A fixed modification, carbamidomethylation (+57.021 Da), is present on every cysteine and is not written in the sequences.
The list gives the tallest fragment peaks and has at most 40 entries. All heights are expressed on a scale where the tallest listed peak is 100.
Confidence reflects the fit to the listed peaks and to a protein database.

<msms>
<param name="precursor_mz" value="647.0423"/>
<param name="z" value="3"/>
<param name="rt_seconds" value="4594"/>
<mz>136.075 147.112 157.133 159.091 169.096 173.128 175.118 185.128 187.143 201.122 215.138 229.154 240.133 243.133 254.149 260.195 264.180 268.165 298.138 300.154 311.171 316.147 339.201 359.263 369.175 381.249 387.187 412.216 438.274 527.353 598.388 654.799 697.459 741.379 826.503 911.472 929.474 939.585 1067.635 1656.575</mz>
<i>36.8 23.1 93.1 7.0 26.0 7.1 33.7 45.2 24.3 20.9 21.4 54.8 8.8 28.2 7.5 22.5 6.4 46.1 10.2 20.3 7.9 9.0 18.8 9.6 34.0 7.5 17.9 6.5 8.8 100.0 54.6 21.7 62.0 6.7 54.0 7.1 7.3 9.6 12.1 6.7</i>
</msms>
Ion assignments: y1 (147.11); a2 (157.13); int AP (169.10); int SI-CO (173.13); b2 (185.13); int SI (201.12); int LE-CO (215.14); int APA (240.13); int LE (243.13); y2 (260.20); y5 2+ (264.18); int VAP (268.17); int IDS-H2O (298.14); b3 (300.15); int IDS (316.15); int VAPA (339.20); y3 (359.26); b4-H2O (369.18); int PAVL (381.25); b4 (387.19); y5 (527.35); y6 (598.39); y7 (697.46); b8-H2O (741.38); y8 (826.50); b10-H2O (911.47); y9 (939.59); y11 (1067.64)
Peptide: AIDSIATSLGALEVAPAVLK (0.99)
Molecular formula: C87H151N21O28; Precursor error: +0.7 ppm; Matched intensity: 78%; Cleavages seen: 12 of 19; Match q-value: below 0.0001; Protein: L-serine ammonia-lyase (PTTT1_LOCUS17573, A0A8J9SK00); Precursor neutral mass: 1938.105 Da; Residues whose order the peaks leave open: A1-I2, I5-L9, G10-A11, P16-A17

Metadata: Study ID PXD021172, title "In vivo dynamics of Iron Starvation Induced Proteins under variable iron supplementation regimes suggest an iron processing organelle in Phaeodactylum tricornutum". Material from Phaeodactylum tricornutum was analysed. Experimental condition: material: cells. The digesting enzyme was trypsin. Acquired on Q Exactive Plus.